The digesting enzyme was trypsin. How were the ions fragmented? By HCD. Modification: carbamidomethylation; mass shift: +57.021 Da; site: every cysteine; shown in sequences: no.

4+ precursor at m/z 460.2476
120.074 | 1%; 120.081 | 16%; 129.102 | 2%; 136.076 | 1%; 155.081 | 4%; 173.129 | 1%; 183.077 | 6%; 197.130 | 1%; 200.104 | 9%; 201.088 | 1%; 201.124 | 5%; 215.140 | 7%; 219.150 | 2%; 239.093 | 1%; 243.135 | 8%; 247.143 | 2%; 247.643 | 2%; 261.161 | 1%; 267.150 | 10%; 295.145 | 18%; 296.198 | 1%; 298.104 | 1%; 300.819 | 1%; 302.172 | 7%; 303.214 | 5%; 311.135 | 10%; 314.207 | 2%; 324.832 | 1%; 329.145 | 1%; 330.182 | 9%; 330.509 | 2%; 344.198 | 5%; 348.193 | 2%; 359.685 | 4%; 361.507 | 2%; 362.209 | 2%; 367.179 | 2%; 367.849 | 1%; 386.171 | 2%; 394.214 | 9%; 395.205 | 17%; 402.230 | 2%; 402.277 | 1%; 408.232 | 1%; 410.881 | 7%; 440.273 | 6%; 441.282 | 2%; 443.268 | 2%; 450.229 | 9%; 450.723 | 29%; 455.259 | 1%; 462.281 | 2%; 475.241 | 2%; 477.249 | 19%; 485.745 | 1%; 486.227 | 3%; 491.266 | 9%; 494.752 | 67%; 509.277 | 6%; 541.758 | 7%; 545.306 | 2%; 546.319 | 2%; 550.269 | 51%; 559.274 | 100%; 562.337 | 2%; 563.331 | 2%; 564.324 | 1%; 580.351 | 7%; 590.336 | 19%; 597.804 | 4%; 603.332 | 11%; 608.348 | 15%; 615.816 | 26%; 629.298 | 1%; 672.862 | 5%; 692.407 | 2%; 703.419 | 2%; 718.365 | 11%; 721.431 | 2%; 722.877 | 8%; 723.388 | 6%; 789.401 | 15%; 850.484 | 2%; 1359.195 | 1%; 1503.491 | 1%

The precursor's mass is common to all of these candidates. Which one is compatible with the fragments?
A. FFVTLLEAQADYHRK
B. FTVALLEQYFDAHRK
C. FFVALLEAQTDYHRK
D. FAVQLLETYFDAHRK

The answer is FFVTLLEAQADYHRK, option A. b and y ions that find a matching peak: 17 for A, 3 for B, 9 for C and 2 for D.

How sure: 0.99
Peaks accounted for: 559.27 y9 2+, 494.75 y8 2+, 550.27 y9-H2O 2+, 450.72 y7-NH3 2+, 615.82 y10 2+, 477.25 b4-H2O, 590.34 b5-H2O, 295.15 b2, 395.21 y6 2+, 120.08 immonium F, 789.40 y6, 608.35 b5, 603.33 y4, 718.37 y5, 267.15 a2, 311.14 internal EAQ-H2O, 330.18 internal FVT-H2O, 450.23 y7-H2O 2+, 200.10 internal AQ, 394.21 b3, 722.88 y12 2+, 243.14 internal LE, 302.17 y4 2+, 215.14 internal TL, 410.88 y10 3+, 580.35 a5, 183.08 internal EA-H2O, 440.27 y3, 201.12 internal VT, 303.21 y2, 359.69 y5 2+, 703.42 b6-H2O, 219.15 internal FV-CO, 348.19 internal FVT, 721.43 b6, 129.10 y1-H2O, 247.14 internal FV, 314.21 internal VTL, 201.09 internal EA, 173.13 internal VT-CO, 485.75 y8-H2O 2+, 329.15 internal EAQ, 197.13 internal TL-H2O, 296.20 internal VTL-H2O, 136.08 immonium Y